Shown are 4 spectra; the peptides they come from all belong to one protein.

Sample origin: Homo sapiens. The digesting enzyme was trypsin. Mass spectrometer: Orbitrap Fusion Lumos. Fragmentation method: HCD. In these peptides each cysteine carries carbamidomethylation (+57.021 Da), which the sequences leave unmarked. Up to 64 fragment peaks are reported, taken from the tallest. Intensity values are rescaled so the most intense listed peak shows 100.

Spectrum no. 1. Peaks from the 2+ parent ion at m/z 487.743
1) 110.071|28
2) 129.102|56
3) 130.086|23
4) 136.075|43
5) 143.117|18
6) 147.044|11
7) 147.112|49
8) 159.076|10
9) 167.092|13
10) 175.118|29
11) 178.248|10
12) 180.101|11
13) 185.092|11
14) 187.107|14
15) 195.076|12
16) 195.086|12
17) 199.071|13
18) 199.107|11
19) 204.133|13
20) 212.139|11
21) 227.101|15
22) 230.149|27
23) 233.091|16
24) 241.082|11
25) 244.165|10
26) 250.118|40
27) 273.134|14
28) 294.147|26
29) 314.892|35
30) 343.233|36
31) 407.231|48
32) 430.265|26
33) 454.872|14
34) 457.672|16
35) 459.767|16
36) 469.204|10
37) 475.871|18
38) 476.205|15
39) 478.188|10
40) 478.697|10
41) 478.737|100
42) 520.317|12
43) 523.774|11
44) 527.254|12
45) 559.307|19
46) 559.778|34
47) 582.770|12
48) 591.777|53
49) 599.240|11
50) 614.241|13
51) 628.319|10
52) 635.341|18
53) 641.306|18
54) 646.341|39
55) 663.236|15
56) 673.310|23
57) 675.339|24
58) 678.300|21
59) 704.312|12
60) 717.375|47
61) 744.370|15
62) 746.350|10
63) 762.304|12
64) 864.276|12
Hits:
1. QEASESPVK - 0.99
Marked peaks: 147.11 [y(1)]; 343.23 [y(3)]; 430.27 [y(4)]; 559.31 [y(5)]; 646.34 [y(6)]; 717.38 [y(7)]; 129.10 [y(1)-H2O]; 130.09 [y(1)-NH3]; 241.08 [b(2)-NH3]; 614.24 [b(6)-H2O]; 478.74 [prec-H2O^2+]

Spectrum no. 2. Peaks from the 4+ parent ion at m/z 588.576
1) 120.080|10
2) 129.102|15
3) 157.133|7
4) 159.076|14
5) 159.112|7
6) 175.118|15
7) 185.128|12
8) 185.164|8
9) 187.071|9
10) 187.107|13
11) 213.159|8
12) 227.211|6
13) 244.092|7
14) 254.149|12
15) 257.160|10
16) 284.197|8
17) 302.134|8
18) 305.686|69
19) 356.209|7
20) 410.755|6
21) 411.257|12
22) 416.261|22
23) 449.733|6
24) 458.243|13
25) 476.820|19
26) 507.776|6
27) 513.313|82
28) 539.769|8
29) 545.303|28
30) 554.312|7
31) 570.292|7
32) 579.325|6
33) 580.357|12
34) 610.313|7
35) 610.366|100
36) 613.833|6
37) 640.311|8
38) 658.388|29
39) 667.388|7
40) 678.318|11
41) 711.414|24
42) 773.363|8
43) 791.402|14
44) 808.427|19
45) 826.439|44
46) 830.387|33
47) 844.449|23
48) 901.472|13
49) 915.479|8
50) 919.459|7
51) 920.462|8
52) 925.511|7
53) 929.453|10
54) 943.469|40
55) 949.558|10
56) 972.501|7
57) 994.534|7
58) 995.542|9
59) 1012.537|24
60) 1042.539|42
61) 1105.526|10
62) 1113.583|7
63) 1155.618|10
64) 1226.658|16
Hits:
1. IKTEDGEGIVIALSVDTPPAAVR - 0.99
Marked peaks: 175.12 [y(1)]; 416.26 [y(4)]; 513.31 [y(5)]; 257.16 [y(5)^2+]; 610.37 [y(6)]; 305.69 [y(6)^2+]; 711.41 [y(7)]; 356.21 [y(7)^2+]; 826.44 [y(8)]; 925.51 [y(9)]; 1012.54 [y(10)]; 773.36 [b(7)]; 830.39 [b(8)]; 943.47 [b(9)]; 1042.54 [b(10)]; 1155.62 [b(11)]; 1226.66 [b(12)]; 613.83 [b(12)^2+]; 808.43 [y(8)-H2O]; 994.53 [y(10)-H2O]; 554.31 [y(11)-H2O^2+]; 915.48 [a(9)]; 157.13 [internal-IA-CO]; 159.08 [internal-GE-CO]; 159.11 [internal-SV-CO]; 185.13 [internal-IA]; 185.16 [internal-IV-CO]; 187.07 [internal-GE]; 187.11 [internal-SV]; 213.16 [internal-IV]; 244.09 [internal-GEG]; 284.20 [internal-VIA]; 302.13 [internal-SVD]; 995.54 [y(10)-H2O isotope]

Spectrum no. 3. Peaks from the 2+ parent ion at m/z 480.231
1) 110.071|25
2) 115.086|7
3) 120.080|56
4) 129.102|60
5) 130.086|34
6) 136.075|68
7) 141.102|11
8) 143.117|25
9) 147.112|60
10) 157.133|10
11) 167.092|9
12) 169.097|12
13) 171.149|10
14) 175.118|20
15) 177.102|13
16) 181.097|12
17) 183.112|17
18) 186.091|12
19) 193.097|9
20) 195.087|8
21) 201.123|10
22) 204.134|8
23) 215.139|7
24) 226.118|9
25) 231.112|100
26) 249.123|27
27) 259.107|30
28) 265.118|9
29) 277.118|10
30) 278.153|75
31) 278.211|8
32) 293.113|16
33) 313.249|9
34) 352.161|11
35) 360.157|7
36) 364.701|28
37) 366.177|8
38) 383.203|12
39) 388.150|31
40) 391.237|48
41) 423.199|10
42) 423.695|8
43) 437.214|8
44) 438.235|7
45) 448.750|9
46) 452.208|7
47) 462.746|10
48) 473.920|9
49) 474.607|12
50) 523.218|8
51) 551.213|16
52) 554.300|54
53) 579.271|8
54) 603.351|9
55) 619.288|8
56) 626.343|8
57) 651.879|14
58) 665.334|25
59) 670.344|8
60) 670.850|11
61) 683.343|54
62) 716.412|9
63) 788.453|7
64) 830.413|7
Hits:
1. EFEYLMK - 0.99
Marked peaks: 147.11 [y(1)]; 278.15 [y(2)]; 391.24 [y(3)]; 554.30 [y(4)]; 683.34 [y(5)]; 830.41 [y(6)]; 277.12 [b(2)]; 129.10 [y(1)-H2O]; 130.09 [y(1)-NH3]; 665.33 [y(5)-H2O]; 259.11 [b(2)-H2O]; 388.15 [b(3)-H2O]; 551.21 [b(4)-H2O]; 249.12 [a(2)]; 265.12 [internal-EY-CO]; 293.11 [internal-EY]; 120.08 [immonium F]; 136.08 [immonium Y]

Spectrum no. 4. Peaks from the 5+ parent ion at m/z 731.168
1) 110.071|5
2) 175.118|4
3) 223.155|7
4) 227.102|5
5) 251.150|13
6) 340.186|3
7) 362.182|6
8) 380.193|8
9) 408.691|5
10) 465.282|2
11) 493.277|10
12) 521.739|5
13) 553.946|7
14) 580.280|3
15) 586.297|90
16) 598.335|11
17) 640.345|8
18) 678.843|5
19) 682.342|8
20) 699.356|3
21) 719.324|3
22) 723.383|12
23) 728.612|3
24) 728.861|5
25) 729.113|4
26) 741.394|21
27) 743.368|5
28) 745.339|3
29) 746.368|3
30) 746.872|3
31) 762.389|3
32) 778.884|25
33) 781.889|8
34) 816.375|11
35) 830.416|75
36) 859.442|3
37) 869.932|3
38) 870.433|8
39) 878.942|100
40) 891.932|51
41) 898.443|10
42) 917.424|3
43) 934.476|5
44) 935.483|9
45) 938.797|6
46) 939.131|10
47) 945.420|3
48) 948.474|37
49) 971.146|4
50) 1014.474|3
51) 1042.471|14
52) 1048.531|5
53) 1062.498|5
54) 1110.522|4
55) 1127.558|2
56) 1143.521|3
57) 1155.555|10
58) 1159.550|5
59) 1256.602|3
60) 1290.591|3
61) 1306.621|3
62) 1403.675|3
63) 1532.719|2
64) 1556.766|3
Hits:
1. HLEIFTPPGGGGHGGAAPELPPAQPRPDAGGDFYLR - 0.99
Marked peaks: 175.12 [y(1)]; 598.34 [y(4)]; 898.44 [y(8)]; 1110.52 [y(10)]; 682.34 [y(12)^2+]; 746.37 [y(13)^2+]; 781.89 [y(14)^2+]; 830.42 [y(15)^2+]; 553.95 [y(15)^3+]; 878.94 [y(16)^2+]; 586.30 [y(16)^3+]; 1048.53 [y(19)^2+]; 699.36 [y(19)^3+]; 938.80 [y(29)^3+]; 971.15 [y(30)^3+]; 251.15 [b(2)]; 380.19 [b(3)]; 493.28 [b(4)]; 640.35 [b(5)]; 741.39 [b(6)]; 743.37 [b(16)^2+]; 1556.77 [b(17)]; 778.88 [b(17)^2+]; 891.93 [b(19)^2+]; 948.47 [b(20)^2+]; 869.93 [y(16)-H2O^2+]; 870.43 [y(16)-NH3^2+]; 362.18 [b(3)-H2O]; 723.38 [b(6)-H2O]; 223.16 [a(2)]; 465.28 [a(4)]; 227.10 [internal-PE]; 340.19 [internal-PEL]; 110.07 [immonium H]; 746.87 [y(13)^2+ isotope]; 939.13 [y(29)^3+ isotope]

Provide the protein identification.
Forkhead box protein K2 (FOXK2, Q01167).

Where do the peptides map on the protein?
EFEYLMK (44-50), HLEIFTPPGGGGHGGAAPELPPAQPRPDAGGDFYLR (79-114), QEASESPVK (165-173), IKTEDGEGIVIALSVDTPPAAVR (632-654).

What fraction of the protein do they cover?
11% coverage, from 75 of 660 residues.